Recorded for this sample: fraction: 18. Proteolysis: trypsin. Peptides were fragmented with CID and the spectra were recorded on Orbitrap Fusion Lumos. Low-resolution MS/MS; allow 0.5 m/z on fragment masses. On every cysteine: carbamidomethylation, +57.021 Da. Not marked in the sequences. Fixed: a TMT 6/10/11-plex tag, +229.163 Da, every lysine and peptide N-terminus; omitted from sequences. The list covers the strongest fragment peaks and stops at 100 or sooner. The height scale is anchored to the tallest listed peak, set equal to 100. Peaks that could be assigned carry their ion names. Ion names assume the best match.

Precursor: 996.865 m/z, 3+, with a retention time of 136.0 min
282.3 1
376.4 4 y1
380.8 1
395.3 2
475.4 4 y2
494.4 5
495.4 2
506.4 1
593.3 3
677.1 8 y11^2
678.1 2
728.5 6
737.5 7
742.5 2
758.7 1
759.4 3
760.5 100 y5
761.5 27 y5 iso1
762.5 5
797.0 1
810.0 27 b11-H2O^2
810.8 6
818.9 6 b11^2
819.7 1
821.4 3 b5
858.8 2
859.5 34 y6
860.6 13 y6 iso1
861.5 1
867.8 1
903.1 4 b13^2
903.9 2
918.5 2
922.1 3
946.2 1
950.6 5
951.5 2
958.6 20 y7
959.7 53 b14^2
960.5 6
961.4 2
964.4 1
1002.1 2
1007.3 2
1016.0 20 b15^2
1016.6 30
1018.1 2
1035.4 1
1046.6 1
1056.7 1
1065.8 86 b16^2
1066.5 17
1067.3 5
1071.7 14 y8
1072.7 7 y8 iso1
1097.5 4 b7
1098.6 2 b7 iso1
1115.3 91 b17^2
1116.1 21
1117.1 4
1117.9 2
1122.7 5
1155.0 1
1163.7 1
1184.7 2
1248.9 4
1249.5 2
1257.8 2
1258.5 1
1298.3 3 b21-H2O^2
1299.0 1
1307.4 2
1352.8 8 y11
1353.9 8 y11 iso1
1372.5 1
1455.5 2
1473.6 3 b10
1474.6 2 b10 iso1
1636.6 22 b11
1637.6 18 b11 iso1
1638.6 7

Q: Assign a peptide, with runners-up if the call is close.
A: INSNYEFCDTYPAIIVVPTSVK, 99%

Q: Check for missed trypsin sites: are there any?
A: Missed sites: 0.

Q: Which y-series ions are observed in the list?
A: y1, y2, y5, y6, y7, y8 and y11.

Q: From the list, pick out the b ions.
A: b5, b7, b10, b11, b13, b14, b15, b16 and b17.

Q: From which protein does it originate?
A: Phosphatidylinositol-3-phosphate phosphatase MTMR1 (MTMR1, Q13613), residues 251 to 272.